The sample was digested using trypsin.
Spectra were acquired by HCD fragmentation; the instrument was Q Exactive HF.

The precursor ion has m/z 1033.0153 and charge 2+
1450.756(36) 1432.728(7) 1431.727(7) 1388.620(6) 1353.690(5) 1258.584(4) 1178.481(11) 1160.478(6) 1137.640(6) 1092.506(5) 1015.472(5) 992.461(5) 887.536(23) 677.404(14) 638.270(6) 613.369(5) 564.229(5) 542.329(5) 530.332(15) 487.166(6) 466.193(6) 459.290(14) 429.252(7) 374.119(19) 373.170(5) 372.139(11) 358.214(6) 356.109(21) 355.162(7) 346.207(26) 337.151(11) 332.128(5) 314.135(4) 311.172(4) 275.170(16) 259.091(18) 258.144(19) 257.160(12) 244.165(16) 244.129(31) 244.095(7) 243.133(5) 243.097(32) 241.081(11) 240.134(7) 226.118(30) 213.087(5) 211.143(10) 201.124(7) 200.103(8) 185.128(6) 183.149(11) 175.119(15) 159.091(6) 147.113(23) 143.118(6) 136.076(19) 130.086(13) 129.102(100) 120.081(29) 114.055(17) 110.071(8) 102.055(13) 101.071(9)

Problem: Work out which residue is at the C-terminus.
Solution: K, lysine.

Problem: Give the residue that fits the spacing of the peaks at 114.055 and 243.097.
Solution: That is a gap of 129.042, so it matches glutamate (E) (residue mass 129.043).

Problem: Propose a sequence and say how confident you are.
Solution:
1. (+42.01)-AEEDKPSESYPIFALAQK, high, 90%

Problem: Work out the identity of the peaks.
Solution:
147.11  y1 +K
275.17  y2 +Q
346.21  y3 +A
459.29  y4 +L
530.33  y5 +A
887.54  y8 +PIF
1353.69  y12
1450.76  y13 +P
114.06  b1 +(+42.01)-A
243.10  b2 +E
372.14  b3 +E
487.17  b4 +D
1178.48  b10
638.27  b11(2+) +P
1388.62  b12 +I
129.10  y1-H2O
130.09  y1-NH3
257.16  y2-H2O
258.14  y2-NH3
1160.48  b10-H2O
183.15  internal-PI-CO
185.13  internal-AL
200.10  internal-AQ
211.14  internal-PI
241.08  internal-EE-H2O
244.13  internal-DK
259.09  internal-EE
314.14  internal-PSE
355.16  internal-EDK-H2O
356.11  internal-EED-H2O
358.21  internal-PIF
373.17  internal-EDK
374.12  internal-EED
542.33  internal-PIFAL
564.23  internal-PSESY
613.37  internal-PIFALA
101.07  imm(Q)
102.06  imm(E)
120.08  imm(F)
136.08  imm(Y)

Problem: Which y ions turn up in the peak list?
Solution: y1, y2, y3, y4, y5, y8, y12 and y13.